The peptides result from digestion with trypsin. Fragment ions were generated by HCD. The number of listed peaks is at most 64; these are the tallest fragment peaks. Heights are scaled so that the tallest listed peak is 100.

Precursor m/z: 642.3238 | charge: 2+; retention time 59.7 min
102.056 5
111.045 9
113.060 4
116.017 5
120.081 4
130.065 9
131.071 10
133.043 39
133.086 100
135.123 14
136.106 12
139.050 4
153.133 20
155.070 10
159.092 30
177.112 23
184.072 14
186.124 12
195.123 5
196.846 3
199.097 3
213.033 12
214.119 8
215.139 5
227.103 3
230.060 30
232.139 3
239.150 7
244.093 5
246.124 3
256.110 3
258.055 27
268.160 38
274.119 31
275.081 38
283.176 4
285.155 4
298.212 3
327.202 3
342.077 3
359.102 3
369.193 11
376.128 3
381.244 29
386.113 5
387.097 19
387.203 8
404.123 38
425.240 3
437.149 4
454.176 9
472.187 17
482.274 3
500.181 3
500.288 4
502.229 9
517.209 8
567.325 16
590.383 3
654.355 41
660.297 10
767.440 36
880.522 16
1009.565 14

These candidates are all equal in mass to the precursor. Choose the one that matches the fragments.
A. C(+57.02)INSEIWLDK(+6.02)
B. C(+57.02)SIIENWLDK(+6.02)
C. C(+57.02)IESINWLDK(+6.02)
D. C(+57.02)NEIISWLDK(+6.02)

D, sequence C(+57.02)NEIISWLDK(+6.02).

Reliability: 99%
Marked peaks: 102.056 immonium E, 133.043 a1, 135.123 y1-H2O, 136.106 y1-NH3, 153.133 y1, 159.092 immonium W, 244.093 NE internal, 246.124 SW-CO internal, 256.110 SW-H2O internal, 258.055 b2-NH3, 268.160 y2, 274.119 SW internal, 275.081 b2, 369.193 ISW-H2O internal, 376.128 a3, 381.244 y3, 386.113 b3-H2O, 387.097 b3-NH3, 387.203 ISW internal, 404.123 b3, 500.181 b4-NH3, 500.288 IISW internal, 502.229 SWLD internal, 517.209 b4, 567.325 y4, 654.355 y5, 767.440 y6, 880.522 y7, 1009.565 y8